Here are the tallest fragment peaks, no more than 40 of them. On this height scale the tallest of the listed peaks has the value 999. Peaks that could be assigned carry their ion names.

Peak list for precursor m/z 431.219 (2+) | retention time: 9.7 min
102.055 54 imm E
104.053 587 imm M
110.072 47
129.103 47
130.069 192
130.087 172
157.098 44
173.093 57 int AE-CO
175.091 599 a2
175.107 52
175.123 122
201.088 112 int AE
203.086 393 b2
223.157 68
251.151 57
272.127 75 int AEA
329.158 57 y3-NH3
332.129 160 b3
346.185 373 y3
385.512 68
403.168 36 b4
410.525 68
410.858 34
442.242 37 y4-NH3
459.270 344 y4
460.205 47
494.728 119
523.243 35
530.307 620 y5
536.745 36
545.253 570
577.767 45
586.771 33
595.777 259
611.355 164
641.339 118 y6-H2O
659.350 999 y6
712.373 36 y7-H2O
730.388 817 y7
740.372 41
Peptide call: MAEALGNR
Conf.: confident, 99%
Other candidates: nothing close
Intensity explained: 70%
Backbone bonds with an ion: 5 of 7
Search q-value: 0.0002
From protein: Uncharacterized protein (C3Y92_09470, A0A4P6HQD8)
Order not fixed by the main ion series: G6-R8

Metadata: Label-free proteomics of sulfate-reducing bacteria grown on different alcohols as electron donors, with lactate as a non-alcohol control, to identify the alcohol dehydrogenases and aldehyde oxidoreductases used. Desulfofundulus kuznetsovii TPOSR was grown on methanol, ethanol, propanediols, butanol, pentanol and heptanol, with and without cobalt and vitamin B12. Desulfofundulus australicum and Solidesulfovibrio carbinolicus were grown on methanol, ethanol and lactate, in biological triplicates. Sample conditions: material: cells; genotype: wild type; treatment: electron donor: ethanol; dose: 20 mM; medium: sulfate basal medium with cobalt and vitamin B12; time: mid-exponential phase. Protease: trypsin. The mass spectrometer used was Orbitrap Exploris 480, with HCD as the fragmentation method.